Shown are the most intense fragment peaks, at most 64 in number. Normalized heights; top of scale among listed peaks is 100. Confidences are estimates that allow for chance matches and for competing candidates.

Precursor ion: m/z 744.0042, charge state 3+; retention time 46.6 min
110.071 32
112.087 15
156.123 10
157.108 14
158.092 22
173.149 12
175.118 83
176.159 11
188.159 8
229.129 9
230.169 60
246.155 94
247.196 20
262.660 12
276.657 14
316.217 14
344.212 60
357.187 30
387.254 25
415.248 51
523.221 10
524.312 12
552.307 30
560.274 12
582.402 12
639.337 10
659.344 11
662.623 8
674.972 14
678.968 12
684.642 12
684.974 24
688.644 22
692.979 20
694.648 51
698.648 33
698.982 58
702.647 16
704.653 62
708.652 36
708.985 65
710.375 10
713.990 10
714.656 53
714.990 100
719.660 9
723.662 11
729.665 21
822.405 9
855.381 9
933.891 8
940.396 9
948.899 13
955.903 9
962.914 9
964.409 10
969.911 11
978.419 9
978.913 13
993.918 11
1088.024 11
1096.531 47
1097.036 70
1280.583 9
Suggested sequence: no peptide assigned

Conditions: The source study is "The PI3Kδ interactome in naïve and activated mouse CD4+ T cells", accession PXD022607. The sample was sourced from Mus musculus. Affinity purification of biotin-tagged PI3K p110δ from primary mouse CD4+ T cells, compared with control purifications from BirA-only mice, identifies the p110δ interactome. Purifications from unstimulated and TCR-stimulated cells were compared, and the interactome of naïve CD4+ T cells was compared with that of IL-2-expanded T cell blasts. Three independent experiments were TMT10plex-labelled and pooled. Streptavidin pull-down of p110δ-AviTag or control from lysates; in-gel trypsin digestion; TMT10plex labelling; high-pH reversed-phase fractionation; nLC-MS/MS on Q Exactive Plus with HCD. Conditions of this sample: material: CD4+ T cell blasts; extract: streptavidin affinity purification; mixed: p110δ-AviTag vs control pull-down, unstimulated vs TCR-stimulated. Enzymatic digestion was performed using trypsin. The peptide ions were fragmented by HCD; the mass spectrometer was Q Exactive Plus.